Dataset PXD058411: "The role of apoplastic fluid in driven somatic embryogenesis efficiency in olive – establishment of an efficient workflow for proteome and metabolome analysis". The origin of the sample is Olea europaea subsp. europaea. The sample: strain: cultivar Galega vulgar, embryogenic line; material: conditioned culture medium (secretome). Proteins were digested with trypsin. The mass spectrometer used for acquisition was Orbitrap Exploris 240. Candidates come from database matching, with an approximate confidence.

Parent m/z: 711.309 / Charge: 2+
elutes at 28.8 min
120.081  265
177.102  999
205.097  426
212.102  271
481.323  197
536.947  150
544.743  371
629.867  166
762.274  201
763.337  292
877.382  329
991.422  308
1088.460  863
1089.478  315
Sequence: GFEPNNSEEWGR
How sure: 90%
PTMs: none; Molecular formula: C61H84N18O22; Share of listed intensity explained: 63%; Bonds covered: 5 of 11
Fragment assignments: 763.34 is y6, 877.38 is y7, 991.42 is y8, 544.74 is y9^2, 205.10 is b2, 177.10 is a2, 212.10 is int PN, 120.08 is imm F